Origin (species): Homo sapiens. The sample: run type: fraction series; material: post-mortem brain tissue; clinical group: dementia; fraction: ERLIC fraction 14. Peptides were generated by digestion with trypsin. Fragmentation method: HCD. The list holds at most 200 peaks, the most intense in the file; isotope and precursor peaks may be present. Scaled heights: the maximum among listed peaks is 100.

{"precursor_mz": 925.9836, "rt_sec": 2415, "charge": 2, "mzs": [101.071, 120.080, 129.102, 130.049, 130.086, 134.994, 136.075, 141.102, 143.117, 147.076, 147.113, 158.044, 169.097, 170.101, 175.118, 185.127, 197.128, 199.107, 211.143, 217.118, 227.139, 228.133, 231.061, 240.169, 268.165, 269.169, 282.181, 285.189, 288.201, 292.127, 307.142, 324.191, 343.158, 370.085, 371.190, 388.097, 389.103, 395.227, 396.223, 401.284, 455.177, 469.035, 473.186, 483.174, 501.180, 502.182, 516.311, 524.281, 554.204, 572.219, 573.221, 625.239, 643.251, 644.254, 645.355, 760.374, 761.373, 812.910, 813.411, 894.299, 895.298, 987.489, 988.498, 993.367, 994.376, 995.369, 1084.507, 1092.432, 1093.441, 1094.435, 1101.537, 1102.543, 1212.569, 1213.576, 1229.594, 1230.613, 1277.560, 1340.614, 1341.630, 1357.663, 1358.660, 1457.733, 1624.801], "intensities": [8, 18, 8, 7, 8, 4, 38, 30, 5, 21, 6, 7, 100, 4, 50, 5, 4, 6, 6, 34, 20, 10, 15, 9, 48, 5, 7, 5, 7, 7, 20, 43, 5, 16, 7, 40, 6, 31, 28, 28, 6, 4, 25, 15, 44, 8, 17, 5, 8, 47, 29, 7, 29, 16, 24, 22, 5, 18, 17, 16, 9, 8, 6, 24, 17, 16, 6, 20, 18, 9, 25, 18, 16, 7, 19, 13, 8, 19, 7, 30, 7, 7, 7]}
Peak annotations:
175.12: y1
288.20: y2
401.28: y3
516.31: y4
645.36: y5
760.37: y6
987.49: y8
1101.54: y9
1229.59: y10
1357.66: y11
1624.80: y14
812.91: y14 2+
227.14: b2
324.19: b3
395.23: b4
1084.51: y9-NH3
1212.57: y10-NH3
1340.61: y11-NH3
268.17: int. PAV
282.18: int. LPA
343.16: int. NLD
396.22: int. PAVQ
473.19: int. LDED
524.28: int. PAVQQ
101.07: immonium Q
269.17: int. PAV 13C
761.37: y6 13C
813.41: y14 2+ 13C
988.50: y8 13C
1102.54: y9 13C
1213.58: y10-NH3 13C
1358.66: y11 13C
Putative IDs: {"(+42.01)-ALPAVQQNNLDEDLIR": 0.99}
Mods: acetylation on the N-terminus
Theoretical neutral mass: 1849.9534 Da
Backbone bonds with an ion: 13 of 15
Taxon: Homo sapiens
Order not fixed by the main ion series: A1-L2, N9-L10